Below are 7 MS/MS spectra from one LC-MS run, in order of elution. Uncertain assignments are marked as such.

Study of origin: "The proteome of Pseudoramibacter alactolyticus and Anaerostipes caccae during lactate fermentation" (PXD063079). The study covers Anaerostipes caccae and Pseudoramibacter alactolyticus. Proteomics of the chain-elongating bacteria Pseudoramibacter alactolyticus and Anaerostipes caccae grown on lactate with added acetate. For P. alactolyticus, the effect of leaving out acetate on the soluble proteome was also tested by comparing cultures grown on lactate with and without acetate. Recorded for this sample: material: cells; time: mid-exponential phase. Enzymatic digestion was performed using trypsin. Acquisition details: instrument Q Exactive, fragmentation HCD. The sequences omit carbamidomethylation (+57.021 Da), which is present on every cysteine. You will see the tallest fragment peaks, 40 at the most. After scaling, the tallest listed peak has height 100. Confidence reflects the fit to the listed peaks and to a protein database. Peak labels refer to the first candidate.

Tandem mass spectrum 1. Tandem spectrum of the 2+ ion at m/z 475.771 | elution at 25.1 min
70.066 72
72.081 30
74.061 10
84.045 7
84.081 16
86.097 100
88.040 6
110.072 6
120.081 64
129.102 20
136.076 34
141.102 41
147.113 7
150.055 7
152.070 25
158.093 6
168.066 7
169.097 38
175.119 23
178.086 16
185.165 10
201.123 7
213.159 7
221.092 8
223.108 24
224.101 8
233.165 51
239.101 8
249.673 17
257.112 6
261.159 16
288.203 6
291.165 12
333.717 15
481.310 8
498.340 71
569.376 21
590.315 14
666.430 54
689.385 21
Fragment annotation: nothing assigned
Proposed sequence: no peptide assigned

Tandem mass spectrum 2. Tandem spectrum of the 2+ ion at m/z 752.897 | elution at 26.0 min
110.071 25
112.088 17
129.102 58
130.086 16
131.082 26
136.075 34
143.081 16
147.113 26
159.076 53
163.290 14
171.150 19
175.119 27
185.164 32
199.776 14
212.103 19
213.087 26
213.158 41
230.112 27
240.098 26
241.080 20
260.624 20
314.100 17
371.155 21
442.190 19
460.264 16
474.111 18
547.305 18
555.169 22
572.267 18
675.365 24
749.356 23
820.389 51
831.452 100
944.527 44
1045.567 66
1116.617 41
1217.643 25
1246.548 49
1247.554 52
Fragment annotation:
* 129.102 = y1-H2O
* 130.086 = y1-NH3
* 131.082 = a2
* 147.113 = y1
* 159.076 = b2
* 371.155 = b4-H2O
* 442.190 = b5-H2O
* 547.305 = y5
* 675.365 = y6
* 831.452 = y8
* 944.527 = y9
* 1045.567 = y10
* 1116.617 = y11
Proposed sequence: SAETATLGVQTDAIK, probability 98%
Monoisotopic mass: 1503.7781 Da

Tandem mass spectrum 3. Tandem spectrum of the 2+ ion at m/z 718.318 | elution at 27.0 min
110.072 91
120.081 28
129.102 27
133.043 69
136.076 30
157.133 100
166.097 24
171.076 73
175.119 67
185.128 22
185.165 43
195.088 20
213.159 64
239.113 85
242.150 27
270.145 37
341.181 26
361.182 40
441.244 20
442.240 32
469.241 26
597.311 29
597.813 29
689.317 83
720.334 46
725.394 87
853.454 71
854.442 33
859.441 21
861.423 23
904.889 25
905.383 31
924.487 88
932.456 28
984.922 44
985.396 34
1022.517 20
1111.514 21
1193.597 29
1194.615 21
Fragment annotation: nothing assigned
Proposed sequence: no peptide assigned

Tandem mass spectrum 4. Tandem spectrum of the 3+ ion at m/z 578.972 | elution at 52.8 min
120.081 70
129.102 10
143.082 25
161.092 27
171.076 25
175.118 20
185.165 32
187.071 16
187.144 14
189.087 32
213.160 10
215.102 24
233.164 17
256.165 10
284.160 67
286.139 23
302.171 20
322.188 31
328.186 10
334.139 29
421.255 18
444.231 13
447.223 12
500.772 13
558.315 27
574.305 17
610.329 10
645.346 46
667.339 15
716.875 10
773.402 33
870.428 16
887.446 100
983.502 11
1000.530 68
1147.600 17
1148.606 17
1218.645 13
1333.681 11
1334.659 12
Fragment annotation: nothing assigned
Proposed sequence: unidentified

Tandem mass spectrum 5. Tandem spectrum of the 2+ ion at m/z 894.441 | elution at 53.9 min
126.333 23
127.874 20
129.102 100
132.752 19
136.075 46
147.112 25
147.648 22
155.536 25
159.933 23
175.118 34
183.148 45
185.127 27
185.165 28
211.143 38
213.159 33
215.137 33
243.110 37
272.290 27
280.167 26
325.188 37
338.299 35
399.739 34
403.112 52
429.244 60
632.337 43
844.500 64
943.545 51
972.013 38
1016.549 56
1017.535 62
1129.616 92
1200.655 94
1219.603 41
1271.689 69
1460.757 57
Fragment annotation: nothing assigned
Proposed sequence: unidentified

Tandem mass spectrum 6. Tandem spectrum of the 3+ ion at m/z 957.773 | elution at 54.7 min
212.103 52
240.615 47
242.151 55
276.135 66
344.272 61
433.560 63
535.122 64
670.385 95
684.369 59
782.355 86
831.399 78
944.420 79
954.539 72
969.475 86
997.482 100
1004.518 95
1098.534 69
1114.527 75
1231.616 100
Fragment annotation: nothing assigned
Proposed sequence: no confident match

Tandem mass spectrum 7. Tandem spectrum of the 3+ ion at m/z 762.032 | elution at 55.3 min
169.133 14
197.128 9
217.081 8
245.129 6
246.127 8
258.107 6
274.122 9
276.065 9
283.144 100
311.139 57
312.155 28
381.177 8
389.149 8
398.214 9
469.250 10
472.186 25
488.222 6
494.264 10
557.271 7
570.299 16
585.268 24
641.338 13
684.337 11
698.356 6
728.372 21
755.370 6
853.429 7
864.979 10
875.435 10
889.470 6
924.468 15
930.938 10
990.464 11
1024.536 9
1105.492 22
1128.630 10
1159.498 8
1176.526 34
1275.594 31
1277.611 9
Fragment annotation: nothing assigned
Proposed sequence: not identified